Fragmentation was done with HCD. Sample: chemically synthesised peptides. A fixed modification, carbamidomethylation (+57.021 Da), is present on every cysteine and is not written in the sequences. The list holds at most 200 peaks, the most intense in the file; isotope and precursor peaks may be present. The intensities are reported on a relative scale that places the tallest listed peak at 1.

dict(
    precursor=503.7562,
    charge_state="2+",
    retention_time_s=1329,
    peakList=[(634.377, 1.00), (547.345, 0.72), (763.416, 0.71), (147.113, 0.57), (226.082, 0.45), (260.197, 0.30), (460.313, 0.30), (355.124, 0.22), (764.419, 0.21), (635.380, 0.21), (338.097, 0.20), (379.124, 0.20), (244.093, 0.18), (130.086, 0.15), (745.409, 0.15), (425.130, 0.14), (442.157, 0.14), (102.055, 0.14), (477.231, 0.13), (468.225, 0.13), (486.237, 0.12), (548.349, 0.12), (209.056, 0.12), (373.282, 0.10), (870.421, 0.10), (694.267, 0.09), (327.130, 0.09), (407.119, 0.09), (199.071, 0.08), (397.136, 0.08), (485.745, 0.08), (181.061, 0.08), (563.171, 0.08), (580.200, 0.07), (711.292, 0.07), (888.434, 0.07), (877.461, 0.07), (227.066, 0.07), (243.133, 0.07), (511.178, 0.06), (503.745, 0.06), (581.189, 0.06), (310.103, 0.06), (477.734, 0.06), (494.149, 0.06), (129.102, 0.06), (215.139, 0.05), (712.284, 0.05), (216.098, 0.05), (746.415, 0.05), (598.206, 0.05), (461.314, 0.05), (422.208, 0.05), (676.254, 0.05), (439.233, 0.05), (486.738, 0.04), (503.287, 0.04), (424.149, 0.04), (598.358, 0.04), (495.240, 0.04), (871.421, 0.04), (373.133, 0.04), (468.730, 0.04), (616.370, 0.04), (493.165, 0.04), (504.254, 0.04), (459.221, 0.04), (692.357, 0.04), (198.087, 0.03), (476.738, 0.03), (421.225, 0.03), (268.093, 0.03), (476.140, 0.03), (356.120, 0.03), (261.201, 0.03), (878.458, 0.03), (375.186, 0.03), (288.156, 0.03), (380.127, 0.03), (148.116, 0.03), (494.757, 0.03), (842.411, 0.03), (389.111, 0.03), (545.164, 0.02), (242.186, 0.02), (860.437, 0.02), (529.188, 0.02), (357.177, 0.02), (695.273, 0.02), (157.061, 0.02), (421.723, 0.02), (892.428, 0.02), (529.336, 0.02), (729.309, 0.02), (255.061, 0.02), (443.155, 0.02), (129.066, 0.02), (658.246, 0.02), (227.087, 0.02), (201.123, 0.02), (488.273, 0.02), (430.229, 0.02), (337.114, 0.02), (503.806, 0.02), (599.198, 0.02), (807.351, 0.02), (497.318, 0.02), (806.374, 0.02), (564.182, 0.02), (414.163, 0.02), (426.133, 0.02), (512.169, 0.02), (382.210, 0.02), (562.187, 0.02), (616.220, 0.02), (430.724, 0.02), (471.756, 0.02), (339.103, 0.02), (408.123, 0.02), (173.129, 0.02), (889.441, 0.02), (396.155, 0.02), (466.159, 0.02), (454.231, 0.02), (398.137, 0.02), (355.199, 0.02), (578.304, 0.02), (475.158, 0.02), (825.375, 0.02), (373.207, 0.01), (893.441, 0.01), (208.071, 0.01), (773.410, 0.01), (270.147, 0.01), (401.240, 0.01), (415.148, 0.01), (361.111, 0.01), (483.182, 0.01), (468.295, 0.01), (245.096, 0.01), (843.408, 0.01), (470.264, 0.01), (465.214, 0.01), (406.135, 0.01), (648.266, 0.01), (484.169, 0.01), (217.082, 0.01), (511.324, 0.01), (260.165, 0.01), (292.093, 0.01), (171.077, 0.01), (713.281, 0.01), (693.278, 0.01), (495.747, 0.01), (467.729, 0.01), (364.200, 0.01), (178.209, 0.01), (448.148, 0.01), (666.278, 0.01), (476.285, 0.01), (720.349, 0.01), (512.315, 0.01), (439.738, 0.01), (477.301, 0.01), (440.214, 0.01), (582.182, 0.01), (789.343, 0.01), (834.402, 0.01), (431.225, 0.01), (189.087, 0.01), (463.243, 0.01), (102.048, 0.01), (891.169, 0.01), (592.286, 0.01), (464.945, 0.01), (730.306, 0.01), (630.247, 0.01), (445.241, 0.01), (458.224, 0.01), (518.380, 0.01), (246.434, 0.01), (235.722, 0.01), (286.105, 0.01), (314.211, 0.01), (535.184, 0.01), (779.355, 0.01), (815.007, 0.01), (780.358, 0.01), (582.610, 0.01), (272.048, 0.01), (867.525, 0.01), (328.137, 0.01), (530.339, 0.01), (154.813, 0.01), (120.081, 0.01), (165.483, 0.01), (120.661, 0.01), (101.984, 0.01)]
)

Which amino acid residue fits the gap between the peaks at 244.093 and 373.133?
Gap of 129.040 observed, consistent with residue mass 129.043 for glutamate (E).

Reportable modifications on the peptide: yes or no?
Nope.

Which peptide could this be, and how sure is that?
ENESSSLIK [99%]

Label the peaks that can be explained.
102.055 = a1, 129.102 = y1-H2O, 130.086 = y1-NH3, 147.113 = y1, 148.116 = y1 13C, 173.129 = int SL-CO, 189.087 = int ES-CO, 199.071 = int ES-H2O, 201.123 = int SL, 216.098 = a2, 217.082 = int ES, 226.082 = b2-H2O, 227.066 = b2-NH3, 227.087 = b2-H2O 13C, 242.186 = y2-H2O, 244.093 = b2, 245.096 = b2 13C, 260.197 = y2, 261.201 = y2 13C, 270.147 = int SSL-H2O, 288.156 = int SSL, 355.124 = b3-H2O, 373.133 = b3, 373.207 = y7-H2O^2, 373.282 = y3, 375.186 = int SSSL, 382.210 = y7^2, 401.240 = int SSLI, 430.229 = y8-H2O^2, 430.724 = y8-NH3^2, 431.225 = y8-NH3^2 13C, 439.233 = y8^2, 439.738 = y8^2 13C, 442.157 = b4-H2O, 460.313 = y4, 461.314 = y4 13C, 495.240 = precursor-NH3^2, 495.747 = precursor-NH3^2 13C, 529.188 = b5-H2O, 529.336 = y5-H2O, 530.339 = y5-H2O 13C, 547.345 = y5, 548.349 = y5 13C, 616.220 = b6-H2O, 616.370 = y6-H2O, 634.377 = y6, 635.380 = y6 13C, 729.309 = b7-H2O, 730.306 = b7-H2O 13C, 745.409 = y7-H2O, 746.415 = y7-H2O 13C, 763.416 = y7, 764.419 = y7 13C, 860.437 = y8-NH3, 877.461 = y8, 878.458 = y8 13C